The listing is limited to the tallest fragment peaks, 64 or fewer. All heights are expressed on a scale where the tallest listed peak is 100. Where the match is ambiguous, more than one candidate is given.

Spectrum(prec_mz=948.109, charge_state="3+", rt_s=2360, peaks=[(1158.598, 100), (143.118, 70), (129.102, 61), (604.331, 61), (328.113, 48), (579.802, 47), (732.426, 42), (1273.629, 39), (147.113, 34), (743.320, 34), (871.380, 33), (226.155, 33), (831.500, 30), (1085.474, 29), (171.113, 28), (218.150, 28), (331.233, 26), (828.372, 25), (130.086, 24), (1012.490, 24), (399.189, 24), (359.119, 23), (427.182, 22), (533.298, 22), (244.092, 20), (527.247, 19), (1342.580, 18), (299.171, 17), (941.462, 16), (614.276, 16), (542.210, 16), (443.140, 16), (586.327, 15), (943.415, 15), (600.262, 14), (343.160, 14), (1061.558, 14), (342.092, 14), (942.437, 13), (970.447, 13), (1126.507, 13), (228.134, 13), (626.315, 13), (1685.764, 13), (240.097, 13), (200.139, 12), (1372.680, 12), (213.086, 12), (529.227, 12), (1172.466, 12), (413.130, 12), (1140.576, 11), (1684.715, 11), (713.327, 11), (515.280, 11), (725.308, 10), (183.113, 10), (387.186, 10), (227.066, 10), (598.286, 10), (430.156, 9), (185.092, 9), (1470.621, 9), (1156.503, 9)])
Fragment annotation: 147.113 [y1 +K], 218.150 [y2 +A], 331.233 [y3 +L], 533.298 [y5 +SD], 604.331 [y6 +A], 732.426 [y7 +K], 831.500 [y8 +V], 1061.558 [y10 +DD], 1158.598 [y11 +P], 579.802 [y11^2], 1273.629 [y12 +D], 1372.680 [y13 +V], 171.113 [b2 +AV], 299.171 [b3 +Q], 529.227 [b5 +DD], 600.262 [b6 +A], 1126.507 [b11], 1342.580 [b13 +SE], 1470.621 [b14 +Q], 1684.715 [b16 +VD], 129.102 [y1-H2O], 130.086 [y1-NH3], 200.139 [y2-H2O], 515.280 [y5-H2O], 586.327 [y6-H2O], 1140.576 [y11-H2O], 143.118 [a2], 942.437 [precursor-NH3^3], 185.092 [DP-CO internal], 213.086 [DP internal], 226.155 [PK internal], 228.134 [VQ internal], 244.092 [QD internal], 328.113 [DPD internal], 343.160 [VQD internal], 359.119 [QDD internal], 387.186 [ASDL internal], 427.182 [VDPD internal], 430.156 [QDDA internal], 443.140 [DPDD internal], 527.247 [PKADD internal], 614.276 [PKADDS internal], 626.315 [PDDVKA internal]
Ranking:
1. AVQDDAPKADDSEQVDPDDVKASDLAK, probability 99%
Mods: none; Elemental formula: C117H188N32O50; Share of listed intensity explained: 75%; From protein: Hsp90 chaperone protein kinase-targeting subunit (CNMCM8927_002196, A0AAN5YGD4); Measured neutral mass: 2841.305 Da; Residues whose order the peaks leave open: A1-V2, P7-D11, S12-E13, S23-D24

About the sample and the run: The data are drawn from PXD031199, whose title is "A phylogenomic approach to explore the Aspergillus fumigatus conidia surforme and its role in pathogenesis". Sample conditions: material: conidial surface peptides (trypsin shaving); medium: potato dextrose agar. Enzyme: trypsin. The experiment used Q Exactive HF as its mass spectrometer.